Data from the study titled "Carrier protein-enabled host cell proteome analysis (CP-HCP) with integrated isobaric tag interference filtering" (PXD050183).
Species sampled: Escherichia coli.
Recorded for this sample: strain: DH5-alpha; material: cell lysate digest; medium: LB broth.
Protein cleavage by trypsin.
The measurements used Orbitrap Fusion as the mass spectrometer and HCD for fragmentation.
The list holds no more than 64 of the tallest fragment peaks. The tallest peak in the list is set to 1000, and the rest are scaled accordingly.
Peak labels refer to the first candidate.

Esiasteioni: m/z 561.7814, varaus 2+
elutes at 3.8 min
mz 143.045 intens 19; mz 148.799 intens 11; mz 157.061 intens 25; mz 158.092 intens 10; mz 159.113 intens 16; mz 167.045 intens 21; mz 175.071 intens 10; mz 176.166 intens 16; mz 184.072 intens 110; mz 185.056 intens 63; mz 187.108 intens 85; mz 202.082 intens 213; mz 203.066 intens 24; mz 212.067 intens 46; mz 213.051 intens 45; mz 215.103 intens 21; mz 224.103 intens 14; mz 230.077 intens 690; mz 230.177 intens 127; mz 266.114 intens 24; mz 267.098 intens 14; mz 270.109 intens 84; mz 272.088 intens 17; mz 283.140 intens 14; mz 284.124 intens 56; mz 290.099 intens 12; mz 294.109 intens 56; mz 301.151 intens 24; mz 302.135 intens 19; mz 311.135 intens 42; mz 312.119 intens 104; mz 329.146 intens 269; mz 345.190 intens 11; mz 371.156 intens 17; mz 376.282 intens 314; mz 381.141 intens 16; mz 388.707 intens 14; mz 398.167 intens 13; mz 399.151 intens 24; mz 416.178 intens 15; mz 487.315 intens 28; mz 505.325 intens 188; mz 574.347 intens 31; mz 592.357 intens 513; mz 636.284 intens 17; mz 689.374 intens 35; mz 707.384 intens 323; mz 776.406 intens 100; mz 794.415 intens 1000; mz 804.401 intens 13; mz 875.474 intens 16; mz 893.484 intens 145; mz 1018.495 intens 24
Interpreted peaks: y1 376.282, y2 505.325, y3 592.357, y4 707.384, y5 794.415, y6 893.484, b2 230.077, b3 329.146, b4 416.178, y2-H2O 487.315, y3-H2O 574.347, y4-H2O 689.374, y4-H2O^2 345.190, y5-H2O 776.406, y5-H2O^2 388.707, y6-H2O 875.474, b2-H2O 212.067, b2-NH3 213.051, b3-H2O 311.135, b3-NH3 312.119, b4-H2O 398.167, b4-NH3 399.151, a2 202.082, a3 301.151, internal VS-CO 159.113, internal SD-CO 175.071, internal SD-H2O 185.056, internal VS 187.108, internal SD 203.066, internal DV 215.103, internal SDS-H2O 272.088, internal DVS-H2O 284.124, internal SDS 290.099, internal DVS 302.135
Best hit: NDVSDSEK(tmt)
Estimated confidence: firm, 99%
Elemental formula: C42[13C]4H76N11[15N]O20
Theoretical neutral mass: 1121.5403 Da
Intensity explained: 88%
Bond coverage: 6 of 7
From protein: DNA protection during starvation protein (dps, P0ABT3)
Position in protein: 19-26
Observed mass: 1121.548 Da
Stretches of unproven order: N1-D2